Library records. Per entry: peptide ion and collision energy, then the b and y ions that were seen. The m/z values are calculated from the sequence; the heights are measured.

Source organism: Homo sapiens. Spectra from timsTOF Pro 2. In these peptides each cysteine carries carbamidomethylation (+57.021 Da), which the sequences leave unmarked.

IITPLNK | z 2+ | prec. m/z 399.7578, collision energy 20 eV
```text
227.175 7 "b2"
261.156 15 "y2"
328.223 10 "b3"
374.240 12 "y3"
471.293 29 "y4"
572.340 100 "y5"
652.403 7 "b6"
685.424 24 "y6"
```

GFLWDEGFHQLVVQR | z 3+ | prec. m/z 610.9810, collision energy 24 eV
```text
318.181 41 "b3"
402.246 38 "y3"
440.262 57 "y7++"
504.261 40 "b4"
542.307 47 "y9++"
545.243 26 "b9++"
606.828 51 "y10++"
614.398 32 "y5"
664.341 83 "y11++"
742.457 37 "y6"
748.330 13 "b6"
757.381 90 "y12++"
805.352 40 "b7"
813.923 100 "y13++"
879.516 20 "y7"
1026.584 20 "y8"
1083.606 28 "y9"
```

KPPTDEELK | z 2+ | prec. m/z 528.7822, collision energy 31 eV
```text
260.197 37 "y2"
518.282 48 "y4"
633.309 42 "y5"
668.325 17 "b6"
734.357 47 "y6"
797.368 57 "b7"
831.409 100 "y7"
910.452 68 "b8"
928.462 40 "y8"
```

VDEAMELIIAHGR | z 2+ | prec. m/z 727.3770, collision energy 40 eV
```text
344.145 73 "b3"
415.182 97 "b4"
440.236 79 "y4"
553.320 85 "y5"
666.405 47 "y6"
675.265 97 "b6"
779.489 100 "y7"
908.531 53 "y8"
1039.572 50 "y9"
1110.609 53 "y10"
1239.651 35 "y11"
1354.678 28 "y12"
```

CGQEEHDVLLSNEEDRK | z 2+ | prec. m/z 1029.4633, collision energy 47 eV
```text
303.214 62 "y2"
418.241 100 "y3"
741.262 64 "b6"
856.289 78 "b7"
877.401 20 "y7"
955.357 92 "b8"
990.485 45 "y8"
1202.638 39 "y10"
1583.766 7 "y13"
```

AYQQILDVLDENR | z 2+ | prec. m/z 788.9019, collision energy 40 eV
```text
363.166 43 "b3"
491.225 31 "b4"
533.231 72 "y4"
604.309 82 "b5"
646.315 100 "y5"
717.393 43 "b6"
745.384 17 "y6"
832.420 38 "b7"
860.411 54 "y7"
931.488 25 "b8"
973.495 65 "y8"
1086.579 40 "y9"
1214.638 62 "y10"
```

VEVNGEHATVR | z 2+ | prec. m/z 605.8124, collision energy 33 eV
```text
442.230 100 "b4"
446.272 39 "y4"
583.331 38 "y5"
712.374 25 "y6"
769.395 64 "y7"
836.390 62 "b8"
883.438 25 "y8"
982.506 80 "y9"
1111.549 21 "y10"
```